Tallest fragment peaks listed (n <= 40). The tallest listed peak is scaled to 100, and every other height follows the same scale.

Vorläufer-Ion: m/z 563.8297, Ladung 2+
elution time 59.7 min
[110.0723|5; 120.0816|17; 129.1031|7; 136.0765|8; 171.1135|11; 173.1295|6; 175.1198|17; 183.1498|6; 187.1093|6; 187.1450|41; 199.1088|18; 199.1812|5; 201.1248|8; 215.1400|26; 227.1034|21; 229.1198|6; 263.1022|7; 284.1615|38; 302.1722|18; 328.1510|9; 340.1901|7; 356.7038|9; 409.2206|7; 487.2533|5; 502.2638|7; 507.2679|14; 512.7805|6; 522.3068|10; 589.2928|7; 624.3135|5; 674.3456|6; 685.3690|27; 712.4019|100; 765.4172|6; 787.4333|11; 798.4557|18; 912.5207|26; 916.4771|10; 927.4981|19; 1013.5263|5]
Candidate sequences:
1) TLSIPITPER, 99%
Mods: none; Chemical formula: C50H87N13O16; Precursor mass error: +4.9 ppm; Backbone bonds with an ion: 5 of 9; From protein: Eukaryotic translation initiation factor 3 subunit A (EIF3A, Q14152); Organism: Homo sapiens; Neutral mass: 1125.645 Da; Order not shown by the fragments: T1-L2, P5-I6, T7-E9
Identified fragments:
- 171.1135: int TP-CO
- 173.1295: int LS-CO
- 175.1198: y1+
- 187.1450: a2+
- 199.1088: int TP
- 201.1248: int LS
- 215.1400: b2+
- 227.1034: int PE
- 284.1615: b3-H2O+
- 302.1722: b3+
- 328.1510: int TPE
- 356.7038: y6++
- 502.2638: y4+
- 712.4019: y6+
- 912.5207: y8+

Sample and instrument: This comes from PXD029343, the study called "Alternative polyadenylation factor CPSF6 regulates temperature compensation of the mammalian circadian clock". Source species: Homo sapiens. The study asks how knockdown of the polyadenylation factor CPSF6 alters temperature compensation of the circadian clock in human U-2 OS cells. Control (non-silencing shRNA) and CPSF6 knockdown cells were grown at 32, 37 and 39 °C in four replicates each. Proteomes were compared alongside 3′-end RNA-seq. Experimental condition: strain: U-2 OS; material: cells. Protease for the digest: trypsin. MS instrument: Q Exactive HF | fragmentation: HCD.